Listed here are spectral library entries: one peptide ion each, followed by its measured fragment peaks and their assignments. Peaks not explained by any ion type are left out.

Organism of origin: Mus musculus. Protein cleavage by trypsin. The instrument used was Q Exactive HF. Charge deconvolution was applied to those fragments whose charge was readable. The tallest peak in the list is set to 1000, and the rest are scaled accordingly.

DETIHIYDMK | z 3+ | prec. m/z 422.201
147.113: 442 = y1
217.082: 665 = a2
245.077: 182 = b2
260.144: 92 = y2-H2O
278.153: 1000 = y2
352.198: 301 = TIH internal
393.180: 108 = y3
529.240: 450 = HIYD internal
556.243: 287 = y4
669.327: 248 = y5
806.387: 806 = y6
919.472: 109 = y7
1020.519: 92 = y8
Confidence: firm, 99%

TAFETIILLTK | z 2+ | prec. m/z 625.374
145.097: 999 = a2
147.113: 214 = y1
173.092: 817 = b2
187.144: 83 = TI-CO internal
191.118: 42 = AF-CO internal
199.180: 35 = II-CO internal
215.139: 84 = TI internal
219.112: 45 = AF internal
227.175: 81 = II internal
248.160: 294 = y2
249.123: 338 = FE-CO internal
277.118: 514 = FE internal
320.160: 88 = b3
328.223: 89 = TII internal
360.155: 72 = FET-H2O internal
361.245: 196 = y3
378.166: 145 = FET internal
441.308: 75 = TIIL internal
474.328: 403 = y4
530.326: 56 = y9-H2O++
587.413: 357 = y5
700.497: 314 = y6
801.544: 1000 = y7
912.582: 125 = y8-H2O
930.587: 556 = y8
1077.656: 788 = y9
Confidence: firm, 99%

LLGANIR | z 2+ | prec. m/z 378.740
158.093: 12 = y1-NH3
175.119: 66 = y1
199.181: 295 = a2
227.175: 37 = b2
243.109: 34 = GAN internal
271.177: 21 = y2-NH3
356.193: 20 = LGAN internal
385.220: 15 = y3-NH3
473.283: 29 = y4
513.277: 22 = y5-NH3
530.305: 1000 = y5
643.388: 277 = y6
Confidence: good, 95%

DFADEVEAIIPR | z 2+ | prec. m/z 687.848
175.119: 98 = y1
187.072: 66 = AD internal
201.123: 59 = EV-CO internal
217.083: 32 = DE-CO internal
229.119: 29 = EV internal
235.108: 975 = a2
245.077: 112 = DE internal
255.146: 55 = y2-NH3
263.103: 511 = b2
272.172: 406 = y2
316.115: 42 = ADE internal
334.140: 195 = b3
344.146: 36 = DEV internal
385.256: 326 = y3
449.169: 80 = b4
498.341: 138 = y4
569.377: 313 = y5
578.211: 76 = b5
677.277: 36 = b6
698.420: 1000 = y6
797.490: 496 = y7
806.322: 29 = b7
877.359: 30 = b8
908.513: 24 = y8-H2O
926.533: 288 = y8
1041.558: 615 = y9
1112.594: 538 = y10
Confidence: firm, 99%